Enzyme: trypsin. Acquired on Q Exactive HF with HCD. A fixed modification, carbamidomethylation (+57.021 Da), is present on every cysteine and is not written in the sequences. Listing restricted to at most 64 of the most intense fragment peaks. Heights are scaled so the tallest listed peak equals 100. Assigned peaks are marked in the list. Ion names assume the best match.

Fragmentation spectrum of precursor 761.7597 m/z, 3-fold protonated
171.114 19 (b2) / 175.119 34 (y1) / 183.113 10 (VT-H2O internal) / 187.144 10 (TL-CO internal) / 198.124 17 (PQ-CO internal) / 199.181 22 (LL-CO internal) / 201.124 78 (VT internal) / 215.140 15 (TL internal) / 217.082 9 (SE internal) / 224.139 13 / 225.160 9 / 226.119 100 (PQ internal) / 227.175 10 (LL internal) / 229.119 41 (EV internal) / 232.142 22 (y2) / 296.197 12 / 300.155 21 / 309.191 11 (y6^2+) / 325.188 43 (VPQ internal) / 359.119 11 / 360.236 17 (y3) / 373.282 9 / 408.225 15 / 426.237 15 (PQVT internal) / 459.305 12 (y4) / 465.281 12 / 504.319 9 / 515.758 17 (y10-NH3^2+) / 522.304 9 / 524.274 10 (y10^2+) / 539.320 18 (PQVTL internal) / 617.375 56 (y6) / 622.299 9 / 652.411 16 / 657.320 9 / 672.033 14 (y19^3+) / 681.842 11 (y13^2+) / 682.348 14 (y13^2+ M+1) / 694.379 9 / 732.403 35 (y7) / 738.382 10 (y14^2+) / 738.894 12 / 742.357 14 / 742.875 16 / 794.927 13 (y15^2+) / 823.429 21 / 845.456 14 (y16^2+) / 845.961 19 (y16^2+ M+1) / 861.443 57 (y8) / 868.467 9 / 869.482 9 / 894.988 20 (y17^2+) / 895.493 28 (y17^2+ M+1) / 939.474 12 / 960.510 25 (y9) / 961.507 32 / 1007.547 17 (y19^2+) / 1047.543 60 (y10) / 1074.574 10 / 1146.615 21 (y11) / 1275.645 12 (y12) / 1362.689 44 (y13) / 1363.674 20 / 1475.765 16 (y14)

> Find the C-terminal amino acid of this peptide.
That is arginine (R).

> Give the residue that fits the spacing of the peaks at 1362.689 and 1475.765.
The gap is 113.076, which matches leucine or isoleucine (L/I), residue mass 113.084.

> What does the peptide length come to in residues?
Peptide length = 22 residues.

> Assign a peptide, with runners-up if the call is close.
LGVPQVTLLSEVSVEDGTVKGR - confident, 99%